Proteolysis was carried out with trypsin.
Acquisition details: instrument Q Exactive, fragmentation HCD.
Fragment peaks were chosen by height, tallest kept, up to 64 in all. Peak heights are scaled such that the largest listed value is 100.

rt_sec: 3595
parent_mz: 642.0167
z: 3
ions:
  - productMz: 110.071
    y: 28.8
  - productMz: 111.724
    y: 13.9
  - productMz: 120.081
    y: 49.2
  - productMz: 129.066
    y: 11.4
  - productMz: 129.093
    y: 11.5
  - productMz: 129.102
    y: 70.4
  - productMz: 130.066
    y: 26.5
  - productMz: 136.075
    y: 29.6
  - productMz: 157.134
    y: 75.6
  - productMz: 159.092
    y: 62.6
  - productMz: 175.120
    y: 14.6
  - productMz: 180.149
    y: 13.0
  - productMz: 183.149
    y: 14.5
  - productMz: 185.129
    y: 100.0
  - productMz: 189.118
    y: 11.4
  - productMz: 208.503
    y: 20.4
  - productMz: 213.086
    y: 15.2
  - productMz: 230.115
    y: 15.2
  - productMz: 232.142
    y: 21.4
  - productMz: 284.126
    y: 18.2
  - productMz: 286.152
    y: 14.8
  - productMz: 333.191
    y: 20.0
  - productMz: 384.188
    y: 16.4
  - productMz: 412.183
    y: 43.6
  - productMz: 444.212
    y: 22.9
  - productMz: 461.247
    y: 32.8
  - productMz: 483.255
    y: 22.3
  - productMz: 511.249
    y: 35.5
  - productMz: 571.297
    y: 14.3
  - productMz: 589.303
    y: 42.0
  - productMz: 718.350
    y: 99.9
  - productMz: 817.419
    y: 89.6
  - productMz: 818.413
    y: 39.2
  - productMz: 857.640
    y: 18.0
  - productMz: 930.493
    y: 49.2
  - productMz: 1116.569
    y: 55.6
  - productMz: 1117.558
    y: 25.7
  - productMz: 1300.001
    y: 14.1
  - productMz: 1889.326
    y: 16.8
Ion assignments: 175.120 [y1]; 232.142 [y2]; 333.191 [y3]; 461.247 [y4]; 589.303 [y5]; 718.350 [y6]; 817.419 [y7]; 930.493 [y8]; 1116.569 [y9]; 185.129 [b2]; 444.212 [y4-NH3]; 571.297 [y5-H2O]; 286.152 [y5-H2O++]; 157.134 [a2]; 129.066 [AG internal]; 213.086 [PD internal]; 230.115 [QT internal]; 284.126 [PDA internal]; 412.183 [PDAGA internal]; 511.249 [PDAGAV internal]; 159.092 [immonium W]
Sequence: ALLPDAGAVWLVEQQTGR
Conf.: 99%
Modified residues: none
Theoretical neutral mass: 1923.0214 Da
Error: +3.6 ppm
Share of listed intensity explained: 66%
Bonds covered: 10 of 17
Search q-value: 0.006
Precursor neutral mass: 1923.028 Da